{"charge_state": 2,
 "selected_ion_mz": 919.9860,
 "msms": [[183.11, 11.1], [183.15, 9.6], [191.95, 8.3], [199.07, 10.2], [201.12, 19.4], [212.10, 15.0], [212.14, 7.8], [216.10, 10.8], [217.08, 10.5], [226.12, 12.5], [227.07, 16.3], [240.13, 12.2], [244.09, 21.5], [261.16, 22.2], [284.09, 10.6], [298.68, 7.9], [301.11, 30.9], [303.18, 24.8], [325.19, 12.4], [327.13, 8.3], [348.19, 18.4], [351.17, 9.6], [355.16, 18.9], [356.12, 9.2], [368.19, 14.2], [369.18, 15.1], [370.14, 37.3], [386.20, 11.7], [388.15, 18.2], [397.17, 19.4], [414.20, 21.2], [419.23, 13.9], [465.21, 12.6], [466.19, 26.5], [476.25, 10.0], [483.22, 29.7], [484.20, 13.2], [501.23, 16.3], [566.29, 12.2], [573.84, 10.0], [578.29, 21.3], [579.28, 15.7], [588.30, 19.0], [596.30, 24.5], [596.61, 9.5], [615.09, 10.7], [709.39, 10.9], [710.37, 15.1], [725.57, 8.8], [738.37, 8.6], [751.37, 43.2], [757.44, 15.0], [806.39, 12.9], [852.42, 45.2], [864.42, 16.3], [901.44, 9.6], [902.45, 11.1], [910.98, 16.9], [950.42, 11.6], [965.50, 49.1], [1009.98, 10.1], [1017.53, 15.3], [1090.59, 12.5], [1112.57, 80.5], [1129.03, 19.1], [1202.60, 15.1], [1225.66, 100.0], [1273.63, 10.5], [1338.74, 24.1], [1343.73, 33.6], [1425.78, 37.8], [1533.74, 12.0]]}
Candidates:
#1 QDGLSILFLTGQFASNK (99%)
Molecular formula: C83H131N21O26
Calculated mass: 1837.9574 Da
Error: +0.0 ppm
Cleavages seen: 13 of 16
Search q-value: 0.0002
Protein match: Nucleoporin NUP188 (NUP188, P52593)
Position in protein: 964-980
Measured neutral mass: 1837.957 Da
Peak identities:
261.16 y2
348.19 y3
419.23 y4
566.29 y5
751.37 y7
852.42 y8
965.50 y9
1112.57 y10
1225.66 y11
1338.74 y12
1425.78 y13
244.09 b2
301.11 b3
414.20 b4
501.23 b5
227.07 b2-NH3
284.09 b3-NH3
397.17 b4-NH3
483.22 b5-H2O
484.20 b5-NH3
709.39 b7-H2O
710.37 b7-NH3
216.10 a2
386.20 a4
910.98 p-H2O^2
183.11 internal-LS-H2O
201.12 internal-LS

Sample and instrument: Taxonomy: Saccharomyces cerevisiae. Sample conditions: material: affinity pull-down eluate. The protein sample was treated with trypsin for digestion. Acquired on Orbitrap Fusion Lumos. Multiply charged fragments may be listed at their singly charged m/z, since the data were charge-deconvoluted.